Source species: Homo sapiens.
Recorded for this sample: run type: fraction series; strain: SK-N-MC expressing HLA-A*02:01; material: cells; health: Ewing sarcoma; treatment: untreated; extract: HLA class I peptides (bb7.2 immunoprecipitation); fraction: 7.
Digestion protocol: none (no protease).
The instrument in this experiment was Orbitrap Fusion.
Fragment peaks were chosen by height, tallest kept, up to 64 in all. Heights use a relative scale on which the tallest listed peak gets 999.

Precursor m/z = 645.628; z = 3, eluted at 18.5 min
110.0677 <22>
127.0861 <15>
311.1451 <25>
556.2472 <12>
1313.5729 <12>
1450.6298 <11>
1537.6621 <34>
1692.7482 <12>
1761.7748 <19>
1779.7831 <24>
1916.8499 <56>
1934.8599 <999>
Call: GPSGVSHTHSGHTHGQAGSH
Est. probability: 90%
Formula: C78H115N31O28
Calculated monoisotopic mass: 1933.8528 Da
Share of listed intensity explained: 92%
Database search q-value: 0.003
Source protein: Filaggrin-2 (FLG2, Q5D862)
Organism: Homo sapiens
Observed mass: 1933.862 Da
Residues the ladder does not order: G1-V5, T8-H14, G15-G18
Explained peaks: y_6 556.2472 | y_13 1313.5729 | y_14 1450.6298 | y_15 1537.6621 | b_18 1692.7482 | b_19 1779.7831 | b_19-H2O 1761.7748 | a_2 127.0861 | precursor 1934.8599